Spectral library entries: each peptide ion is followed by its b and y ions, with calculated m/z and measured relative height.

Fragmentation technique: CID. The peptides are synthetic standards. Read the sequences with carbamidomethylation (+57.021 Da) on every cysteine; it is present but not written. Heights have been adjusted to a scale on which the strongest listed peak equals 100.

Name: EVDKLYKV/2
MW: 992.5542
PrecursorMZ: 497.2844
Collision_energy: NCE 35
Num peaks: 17
229.1183 17 b2+
246.1812 36 y2+
293.1658 2 b5++
325.7154 34 y5++
344.1452 5 b3+
374.6974 2 b6++
383.2289 24 y6++
409.2445 32 y3+
432.7631 29 y7++
438.7449 100 b7++
472.2402 3 b4+
522.3286 27 y4+
585.3243 10 b5+
650.4236 25 y5+
748.3876 31 b6+
765.4505 63 y6+
876.4825 29 b7+

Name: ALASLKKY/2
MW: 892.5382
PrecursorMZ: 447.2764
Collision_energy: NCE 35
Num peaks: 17
182.0812 17 y1+
185.1284 39 b2+
256.1656 9 b3+
310.1761 16 y2+
319.6972 5 y5++
343.1976 4 b4+
355.2158 80 y6++
356.7394 1 b7++
411.7578 36 y7++
438.2711 40 y3+
456.2816 5 b5+
551.3552 11 y4+
584.3766 3 b6+
638.3872 39 y5+
709.4243 100 y6+
712.4716 27 b7+
822.5084 1 y7+

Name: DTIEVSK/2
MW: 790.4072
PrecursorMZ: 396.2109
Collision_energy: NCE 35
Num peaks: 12
147.1128 3 y1+
217.0819 38 b2+
234.1448 7 y2+
288.1736 3 y5++
330.1660 5 b3+
333.2133 8 y3+
338.6974 3 y6++
459.2086 3 b4+
462.2558 43 y4+
558.2770 3 b5+
575.3399 100 y5+
645.3090 3 b6+

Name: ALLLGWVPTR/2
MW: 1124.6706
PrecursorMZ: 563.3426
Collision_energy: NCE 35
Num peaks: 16
185.1284 7 b2+
298.2125 35 b3+
373.2194 59 y3+
411.2966 30 b4+
414.7400 1 y7++
468.3181 23 b5+
471.2820 27 y8++
472.2878 42 y4+
527.8240 1 y9++
654.3973 31 b6+
658.3671 37 y5+
715.3886 100 y6+
753.4658 47 b7+
828.4727 33 y7+
941.5567 9 y8+
951.5662 2 b9+